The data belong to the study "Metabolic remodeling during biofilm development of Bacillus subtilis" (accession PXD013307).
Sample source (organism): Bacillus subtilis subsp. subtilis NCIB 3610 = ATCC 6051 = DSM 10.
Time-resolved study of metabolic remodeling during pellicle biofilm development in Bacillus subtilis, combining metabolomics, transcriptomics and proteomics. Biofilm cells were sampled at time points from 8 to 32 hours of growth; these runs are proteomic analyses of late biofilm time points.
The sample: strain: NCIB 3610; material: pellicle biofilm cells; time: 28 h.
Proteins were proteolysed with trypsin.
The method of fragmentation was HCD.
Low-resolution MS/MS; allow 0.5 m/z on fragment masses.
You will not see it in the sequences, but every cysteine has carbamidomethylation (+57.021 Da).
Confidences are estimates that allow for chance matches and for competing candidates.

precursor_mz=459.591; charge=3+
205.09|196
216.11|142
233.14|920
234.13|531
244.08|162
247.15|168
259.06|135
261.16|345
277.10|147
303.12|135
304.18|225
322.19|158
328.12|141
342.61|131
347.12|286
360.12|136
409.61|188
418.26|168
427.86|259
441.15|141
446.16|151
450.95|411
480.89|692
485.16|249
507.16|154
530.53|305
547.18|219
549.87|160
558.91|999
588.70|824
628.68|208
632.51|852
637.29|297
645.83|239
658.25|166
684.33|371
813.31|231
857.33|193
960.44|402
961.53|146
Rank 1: IFGVFEHTVLSK 0.99
Mods: none
Source protein: Homoserine O-acetyltransferase (metAA, P54167)
Location: 164-175
Precursor neutral mass: 1375.751 Da
Order not shown by the fragments: L10-K12
Peaks accounted for: 347.12 -> y3 | 446.16 -> y4 | 547.18 -> y5 | 684.33 -> y6 | 342.61 -> y6 2+ | 813.31 -> y7 | 960.44 -> y8 | 480.89 -> y8 2+ | 530.53 -> y9 2+ | 558.91 -> y10 2+ | 632.51 -> y11 2+ | 261.16 -> b2 | 216.11 -> y2-H2O | 549.87 -> y10-H2O 2+ | 233.14 -> a2 | 961.53 -> y8 isotope